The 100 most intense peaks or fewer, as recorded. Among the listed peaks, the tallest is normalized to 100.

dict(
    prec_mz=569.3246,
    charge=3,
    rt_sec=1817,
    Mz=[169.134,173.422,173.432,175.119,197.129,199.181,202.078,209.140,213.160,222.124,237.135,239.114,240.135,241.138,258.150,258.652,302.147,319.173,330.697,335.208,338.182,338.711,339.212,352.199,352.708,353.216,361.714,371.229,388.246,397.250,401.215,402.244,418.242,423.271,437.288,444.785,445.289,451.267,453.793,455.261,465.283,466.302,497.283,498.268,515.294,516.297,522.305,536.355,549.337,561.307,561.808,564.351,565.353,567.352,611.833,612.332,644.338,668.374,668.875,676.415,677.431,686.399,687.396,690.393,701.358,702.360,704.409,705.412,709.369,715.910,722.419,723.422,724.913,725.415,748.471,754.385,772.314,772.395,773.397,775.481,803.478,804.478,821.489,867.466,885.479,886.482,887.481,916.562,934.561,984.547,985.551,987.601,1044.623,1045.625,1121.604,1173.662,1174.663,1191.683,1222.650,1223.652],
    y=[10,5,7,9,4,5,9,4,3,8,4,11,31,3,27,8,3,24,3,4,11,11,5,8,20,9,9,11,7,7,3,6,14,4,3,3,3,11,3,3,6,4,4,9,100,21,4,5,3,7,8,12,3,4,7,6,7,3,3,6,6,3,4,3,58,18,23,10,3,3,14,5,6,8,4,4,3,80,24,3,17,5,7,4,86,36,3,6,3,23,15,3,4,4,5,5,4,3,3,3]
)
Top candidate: EKLITHVLAGEPVGSR, probability 99%
Mods: none
Monoisotopic mass: 1704.9523 Da
Error: -0.2 ppm
Matched intensity: 86%
Bonds covered: 13 of 15
Taxon: Salmo salar
Order not shown by the fragments: E1-K2, G14-S15
Matched peaks:
169.134,internal PV-28
175.119,y1
197.129,internal PV
209.140,internal HV-28
213.160,internal VL
237.135,internal HV
239.114,internal TH
240.135,b2-18
241.138,b2-18 13C
258.150,y5^2+
258.652,y5^2+ 13C
302.147,y3-17
319.173,y3
338.182,internal THV
352.199,internal ITH
352.708,b6-18^2+
353.216,b3-18
361.714,b6^2+
371.229,b3
401.215,y4-17
402.244,b7-18^2+
418.242,y4
451.267,internal ITHV
465.283,internal LITH
466.302,b4-18
497.283,y5-18
498.268,y5-17
515.294,y5
516.297,y5 13C
561.307,y11^2+
561.808,y11^2+ 13C
567.352,b5-18
611.833,y12^2+
612.332,y12^2+ 13C
644.338,y6
668.374,y13^2+
668.875,y13^2+ 13C
701.358,y7
702.360,y7 13C
704.409,b6-18
705.412,b6-18 13C
715.910,y14-18^2+
722.419,b6
723.422,b6 13C
724.913,y14^2+
725.415,y14^2+ 13C
754.385,y8-18
772.395,y8
773.397,y8 13C
803.478,b7-18
804.478,b7-18 13C
821.489,b7
867.466,y9-18
885.479,y9
886.482,y9 13C
887.481,y9 13C2
916.562,b8-18
984.547,y10
985.551,y10 13C
987.601,b9-18
1044.623,b10-18
1045.625,b10-18 13C
1121.604,y11
1173.662,b11-18
1174.663,b11-18 13C
1191.683,b11
1222.650,y12
1223.652,y12 13C

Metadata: Protease: trypsin. Fragmentation was carried out by HCD, with Orbitrap Fusion as the instrument.